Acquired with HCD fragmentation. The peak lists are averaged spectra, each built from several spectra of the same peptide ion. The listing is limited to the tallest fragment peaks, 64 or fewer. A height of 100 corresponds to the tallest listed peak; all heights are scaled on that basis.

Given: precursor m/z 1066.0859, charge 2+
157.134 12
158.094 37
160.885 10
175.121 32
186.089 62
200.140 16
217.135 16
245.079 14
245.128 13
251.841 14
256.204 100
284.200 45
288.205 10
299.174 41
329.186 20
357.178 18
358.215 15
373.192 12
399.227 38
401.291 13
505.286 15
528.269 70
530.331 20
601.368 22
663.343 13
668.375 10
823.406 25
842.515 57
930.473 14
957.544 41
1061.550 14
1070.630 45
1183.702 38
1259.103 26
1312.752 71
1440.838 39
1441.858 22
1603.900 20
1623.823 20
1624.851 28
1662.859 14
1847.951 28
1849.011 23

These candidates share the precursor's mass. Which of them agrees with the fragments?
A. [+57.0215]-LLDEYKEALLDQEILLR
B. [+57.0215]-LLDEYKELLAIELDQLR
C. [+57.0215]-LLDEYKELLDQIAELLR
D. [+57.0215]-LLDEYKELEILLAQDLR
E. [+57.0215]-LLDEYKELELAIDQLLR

[+57.0215]-LLDEYKELLDQIAELLR, listed as C. b and y ions matched: 11 for A, 13 for B, 17 for C, 12 for D and 13 for E.

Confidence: 0.99
Peak labels:
- 158.094: y1-NH3
- 175.121: y1
- 245.079: int(DE)
- 256.204: a2
- 284.200: b2
- 288.205: y2
- 357.178: int(LDQ)
- 399.227: b3
- 401.291: y3
- 528.269: b4
- 530.331: y4
- 601.368: y5
- 842.515: y7
- 930.473: b7-H2O
- 957.544: y8
- 1061.550: b8
- 1070.630: y9
- 1183.702: y10
- 1312.752: y11
- 1440.838: y12
- 1441.858: y12 iso1
- 1603.900: y13
- 1847.951: y15